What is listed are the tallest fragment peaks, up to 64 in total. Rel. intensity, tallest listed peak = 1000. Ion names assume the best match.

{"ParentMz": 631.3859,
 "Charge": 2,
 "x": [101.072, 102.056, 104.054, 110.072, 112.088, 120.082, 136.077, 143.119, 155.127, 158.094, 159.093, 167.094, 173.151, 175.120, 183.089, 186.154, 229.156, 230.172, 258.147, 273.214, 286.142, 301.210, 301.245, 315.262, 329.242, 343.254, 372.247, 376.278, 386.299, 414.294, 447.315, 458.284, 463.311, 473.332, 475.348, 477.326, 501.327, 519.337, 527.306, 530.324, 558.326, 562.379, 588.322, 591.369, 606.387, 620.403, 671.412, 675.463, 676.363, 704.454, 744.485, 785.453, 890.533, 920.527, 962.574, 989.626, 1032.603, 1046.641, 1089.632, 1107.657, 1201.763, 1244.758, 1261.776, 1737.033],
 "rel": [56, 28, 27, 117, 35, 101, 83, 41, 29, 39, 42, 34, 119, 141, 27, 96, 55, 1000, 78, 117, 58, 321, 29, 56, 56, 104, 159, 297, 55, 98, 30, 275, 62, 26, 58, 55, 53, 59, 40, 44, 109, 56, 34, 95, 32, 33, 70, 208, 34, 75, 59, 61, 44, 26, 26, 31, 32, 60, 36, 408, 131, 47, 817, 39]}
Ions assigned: 230.172 = tag ion; 1261.776 = precursor; 301.210 = b1; 376.278 = y1; 372.247 = b2; 273.214 = a1; 558.326 = b3; 591.369 = y3; 704.454 = y4; 671.412 = b4; 785.453 = b5; 477.326 = y2; 890.533 = y5; 159.093 = Imm-W
Top candidate: (+229.16)-AAWLNTK(+229.16)
Certainty: very strong
PTMs: a TMT 6/10/11-plex tag on the N-terminus and a TMT 6/10/11-plex tag on K7 | Calculated monoisotopic mass: 1260.7596 Da | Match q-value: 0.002 | Peptide ends: one end was not made by the enzyme

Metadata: The sample was prepared from Cupriavidus necator H16. The sample: strain: H16; material: cells. Protease: trypsin. Mass spectrometer used: Q Exactive. Where isotope peaks gave a fragment's charge, it was converted to its singly charged m/z.